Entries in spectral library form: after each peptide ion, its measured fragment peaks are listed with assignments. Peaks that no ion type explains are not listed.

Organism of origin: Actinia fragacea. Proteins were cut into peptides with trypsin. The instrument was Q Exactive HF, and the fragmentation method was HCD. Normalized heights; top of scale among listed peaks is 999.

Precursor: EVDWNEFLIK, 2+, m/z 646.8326
102.056 109 a1
120.081 170 immonium F
129.103 173 y1-H2O
130.087 156 y1-NH3
147.113 343 y1
159.092 617 immonium W
201.124 999 a2
211.108 257 b2-H2O
229.119 176 b2
244.093 117 internal-NE
260.197 277 y2
274.119 197 internal-DW-CO
302.114 134 internal-DW
326.135 135 b3-H2O
373.281 152 y3
391.162 217 internal-NEF
504.246 87 internal-NEFL
520.350 240 y4
545.200 107 internal-DWNE
649.393 168 y5
746.409 76 y6-NH3
755.299 115 b6-H2O
763.435 572 y6
949.515 235 y7
1064.542 427 y8
Certainty: 99%

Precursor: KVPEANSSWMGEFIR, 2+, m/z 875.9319
120.081 275 immonium F
175.119 231 y1
298.140 191 internal-PEA
752.379 148 y6
762.351 999 y13(2+)
938.453 248 y7
1025.481 312 y8
1112.527 239 y9
1226.556 259 y10
1297.597 548 y11
1523.693 776 y13
Certainty: 99%

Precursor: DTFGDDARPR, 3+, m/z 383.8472
112.087 74 immonium R-NH3
120.081 999 immonium F
175.118 300 y1
189.086 433 a2
217.081 153 b2
250.158 826 y4(2+)
272.171 161 y2
307.671 346 y5(2+)
393.695 798 y7(2+)
467.229 902 y8(2+)
482.281 74 y4-NH3
769.356 127 y7-NH3
Certainty: 99%

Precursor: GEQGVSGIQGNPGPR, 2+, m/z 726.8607
101.071 171 immonium Q
159.076 67 a2
186.087 59 internal-QG
187.071 166 b2
285.155 59 internal-QGV
299.170 54 internal-GIQ
315.128 82 b3
372.151 107 b4
426.245 240 y4
597.306 232 y6
624.824 76 y13-H2O(2+)
838.450 113 y8
895.473 365 y9
982.504 999 y10
1081.571 85 y11
1138.590 239 y12
Certainty: 99%